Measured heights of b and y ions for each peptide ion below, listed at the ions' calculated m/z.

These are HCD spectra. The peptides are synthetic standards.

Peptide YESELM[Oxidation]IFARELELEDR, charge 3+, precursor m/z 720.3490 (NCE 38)
175.119 1.000 <y1>
290.146 0.684 <y2>
293.113 0.574 <b2>
380.145 0.089 <b3>
419.188 0.483 <y3>
530.275 0.031 <y8 2+>
532.273 0.525 <y4>
565.794 0.160 <y9 2+>
639.328 0.271 <y10 2+>
661.315 0.116 <y5>
695.870 0.326 <y11 2+>
769.388 0.127 <y12 2+>
774.399 0.137 <y6>
825.930 0.131 <y13 2+>
903.442 0.125 <y7>
933.967 0.303 <y15 2+>
998.488 0.087 <y16 2+>

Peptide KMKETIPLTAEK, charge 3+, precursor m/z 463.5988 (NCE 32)
147.113 0.286 <y1>
259.144 0.023 <b4 2+>
260.143 0.060 <b2>
276.155 0.130 <y2>
309.668 0.033 <b5 2+>
329.692 0.512 <y6 2+>
347.193 0.189 <y3>
366.210 0.032 <b6 2+>
388.238 0.040 <b3>
414.736 0.012 <b7 2+>
448.240 0.600 <y4>
471.278 0.015 <b8 2+>
517.280 0.048 <b4>
557.320 0.033 <b10 2+>
561.324 0.336 <y5>
618.328 0.157 <b5>
658.377 1.000 <y6>
731.412 0.122 <b6>
771.461 0.013 <y7>
828.465 0.015 <b7>

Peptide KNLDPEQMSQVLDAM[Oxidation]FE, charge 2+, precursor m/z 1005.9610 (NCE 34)
148.060 0.169 <y1>
243.145 0.061 <b2>
295.129 1.000 <y2>
356.229 0.147 <b3>
442.164 0.268 <y3>
471.256 0.933 <b4>
513.201 0.051 <y4>
522.245 0.043 <b9 2+>
568.309 0.067 <b5>
586.274 0.100 <b10 2+>
635.808 0.206 <b11 2+>
692.350 0.051 <b12 2+>
697.352 0.173 <b6>
749.864 0.085 <b13 2+>
785.383 0.125 <b14 2+>
825.410 0.179 <b7>
840.381 0.028 <y7>
858.900 0.062 <b15 2+>
932.434 0.025 <b16 2+>
956.451 0.123 <b8>
1043.483 0.061 <b9>
1171.541 0.101 <b10>
1270.610 0.086 <b11>
1383.694 0.055 <b12>
1498.721 0.019 <b13>

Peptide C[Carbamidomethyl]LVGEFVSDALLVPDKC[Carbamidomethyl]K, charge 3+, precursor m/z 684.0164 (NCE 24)
147.113 0.056 <y1>
274.122 0.464 <b2>
373.190 0.238 <b3>
435.238 0.028 <y3>
623.329 0.043 <y11 2+>
647.318 0.279 <y5>
672.863 0.076 <y12 2+>
746.387 0.275 <y6>
746.397 0.275 <y13 2+>
810.919 0.098 <y14 2+>
839.429 0.847 <y15 2+>
859.471 0.095 <y7>
888.964 1.000 <y16 2+>
945.506 0.034 <y17 2+>
1191.571 0.037 <b11>
1245.651 0.043 <y11>

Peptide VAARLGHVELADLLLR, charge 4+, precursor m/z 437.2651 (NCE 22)
175.119 0.048 <y1>
201.147 0.050 <y3 2+>
257.689 0.039 <y4 2+>
288.203 0.519 <y2>
349.542 0.019 <b10 3+>
353.211 0.020 <b7 2+>
373.221 0.019 <b11 3+>
401.287 0.439 <y3>
411.563 0.045 <b12 3+>
467.267 0.155 <b9 2+>
514.371 0.094 <y4>
523.809 0.242 <b10 2+>
549.662 0.036 <y15 3+>
559.327 0.154 <b11 2+>
616.841 1.000 <b12 2+>
629.398 0.100 <y5>
673.383 0.269 <b13 2+>
804.484 0.019 <b8>

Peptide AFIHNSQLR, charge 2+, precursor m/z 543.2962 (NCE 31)
175.119 0.079 <y1>
219.113 0.305 <b2>
288.203 0.023 <y2>
332.197 0.022 <b3>
377.701 1.000 <y6 2+>
416.262 0.031 <y3>
434.243 0.461 <y7 2+>
469.256 0.097 <b4>
503.294 0.199 <y4>
507.778 0.145 <y8 2+>
583.299 0.046 <b5>
617.337 0.706 <y5>
754.395 0.836 <y6>
798.389 0.022 <b7>
867.480 0.250 <y7>
911.473 0.018 <b8>

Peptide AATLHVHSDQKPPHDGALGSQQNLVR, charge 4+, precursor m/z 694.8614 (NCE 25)
143.081 0.229 <b2>
175.119 0.212 <y1>
244.129 0.182 <b3>
274.187 0.215 <y2>
315.190 0.060 <y5 2+>
357.213 0.032 <b4>
365.703 0.056 <b7 2+>
379.219 0.118 <y6 2+>
387.271 0.167 <y3>
409.219 0.048 <b8 2+>
422.735 0.161 <y7 2+>
451.246 0.106 <y8 2+>
466.733 0.162 <b9 2+>
494.272 0.111 <b5>
497.927 0.014 <y14 3+>
501.314 0.541 <y4>
507.264 0.061 <b14 3+>
507.788 0.169 <y9 2+>
530.762 0.108 <b10 2+>
545.606 0.193 <b15 3+>
564.613 0.106 <b16 3+>
588.292 0.755 <b17 3+>
593.341 0.093 <b6>
594.810 0.284 <b11 2+>
615.662 0.212 <y17 3+>
625.987 1.000 <b18 3+>
629.373 0.758 <y5>
643.336 0.027 <b12 2+>
644.994 0.436 <b19 3+>
654.005 0.027 <y18 3+>
674.005 0.340 <b20 3+>
683.015 0.123 <y19 3+>
691.862 0.014 <b13 2+>
697.860 0.041 <y13 2+>
716.691 0.392 <b21 3+>
728.702 0.108 <y20 3+>
730.399 0.096 <b7>
746.387 0.052 <y14 2+>
757.432 0.277 <y6>
759.377 0.248 <b22 3+>
760.392 0.322 <b14 2+>
761.724 0.146 <y21 3+>
794.913 0.478 <y15 2+>
797.391 0.201 <b23 3+>
807.411 0.524 <y22 3+>
817.432 0.031 <b8>
817.905 0.052 <b15 2+>
835.086 0.121 <b24 3+>
844.464 0.290 <y7>
845.105 0.210 <y23 3+>
858.961 0.071 <y16 2+>
868.109 0.082 <b25 3+>
878.788 0.799 <y24 3+>
881.935 0.295 <b17 2+>
901.485 0.907 <y8>
922.990 0.084 <y17 2+>
932.458 0.286 <b9>
938.477 0.235 <b18 2+>
966.987 0.155 <b19 2+>
980.503 0.022 <y18 2+>
1010.503 0.130 <b20 2+>
1014.569 0.226 <y9>
1024.019 0.023 <y19 2+>
1060.517 0.057 <b10>
1074.533 0.135 <b21 2+>
1085.606 0.029 <y10>
1092.549 0.058 <y20 2+>
1142.628 0.087 <y11>
1188.612 0.019 <b11>
1257.655 0.046 <y12>

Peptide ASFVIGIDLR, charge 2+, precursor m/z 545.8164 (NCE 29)
159.076 0.046 <b2>
175.119 0.098 <y1>
288.203 0.471 <y2>
306.145 0.195 <b3>
405.213 0.102 <b4>
573.336 0.687 <y5>
686.420 1.000 <y6>
785.488 0.307 <y7>
932.556 0.074 <y8>

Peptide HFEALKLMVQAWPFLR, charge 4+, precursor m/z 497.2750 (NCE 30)
175.119 0.071 <y1>
243.111 0.008 <b4 2+>
266.666 0.172 <y4 2+>
285.135 0.085 <b2>
288.203 0.027 <y2>
414.177 0.011 <b3>
420.242 0.010 <b7 2+>
435.271 0.096 <y3>
485.214 0.042 <b4>
485.763 0.047 <b8 2+>
532.324 1.000 <y4>
535.297 0.074 <b9 2+>
598.298 0.123 <b5>
599.326 0.089 <b10 2+>
634.845 0.127 <b11 2+>
718.404 0.059 <y5>
726.393 0.013 <b6>
789.441 0.043 <y6>